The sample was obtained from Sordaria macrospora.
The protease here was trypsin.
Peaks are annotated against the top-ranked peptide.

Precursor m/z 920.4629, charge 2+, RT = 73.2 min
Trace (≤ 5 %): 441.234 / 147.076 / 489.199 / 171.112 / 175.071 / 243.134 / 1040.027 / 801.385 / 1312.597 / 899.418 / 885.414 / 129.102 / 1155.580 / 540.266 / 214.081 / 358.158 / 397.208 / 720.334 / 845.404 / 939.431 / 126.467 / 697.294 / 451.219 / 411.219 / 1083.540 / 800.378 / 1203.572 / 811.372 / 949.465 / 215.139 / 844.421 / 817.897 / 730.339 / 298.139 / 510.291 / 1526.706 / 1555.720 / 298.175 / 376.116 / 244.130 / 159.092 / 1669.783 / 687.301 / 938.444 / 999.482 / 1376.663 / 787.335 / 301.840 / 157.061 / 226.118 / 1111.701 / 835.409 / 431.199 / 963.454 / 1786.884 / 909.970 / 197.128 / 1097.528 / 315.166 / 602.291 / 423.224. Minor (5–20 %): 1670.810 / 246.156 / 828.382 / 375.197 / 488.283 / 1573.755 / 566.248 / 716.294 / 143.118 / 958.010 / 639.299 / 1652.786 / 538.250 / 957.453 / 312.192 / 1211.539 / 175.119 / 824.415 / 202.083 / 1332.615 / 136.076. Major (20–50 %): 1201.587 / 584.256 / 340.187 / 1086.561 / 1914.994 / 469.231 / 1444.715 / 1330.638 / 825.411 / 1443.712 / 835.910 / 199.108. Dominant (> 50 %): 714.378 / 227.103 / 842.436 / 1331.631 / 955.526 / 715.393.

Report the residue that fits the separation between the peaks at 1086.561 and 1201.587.
The gap equals 115.026 and corresponds to aspartate (D), which has a residue mass of 115.027.

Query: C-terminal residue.
R (arginine).

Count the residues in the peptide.
The peptide is 16 residues long.

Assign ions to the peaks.
mz,ion
175.119,y1
246.156,y2
375.197,y3
488.283,y4
714.378,y6
842.436,y7
955.526,y8
1086.561,y9
1201.587,y10
1330.638,y11
1443.712,y12
835.409,y14^2
171.112,b2
397.208,b4
510.291,b5
824.415,y7-18
825.411,y7-17
1555.720,y13-17
1652.786,y14-17
143.118,a2
197.128,int(VP)
199.108,int(PE-28)
215.139,int(EI-28)
226.118,int(QP)
227.103,int(PE)
243.134,int(EI)
340.187,int(PEI)
358.158,int(IED)
376.116,int(EDM)
469.231,int(PEIE)
489.199,int(IEDM)
540.266,int(PEIEA)
584.256,int(PEIED)
1444.715,y12+i

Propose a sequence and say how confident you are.
- AVPEIEDMIQPEIEAR (confident)

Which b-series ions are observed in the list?
b2, b4 and b5.

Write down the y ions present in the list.
y1, y2, y3, y4, y6, y7, y8, y9, y10, y11, y12 and y14.

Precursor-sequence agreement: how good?
The calculated m/z comes out at 920.4615, for an error of +1.5 ppm.

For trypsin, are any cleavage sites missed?
None present.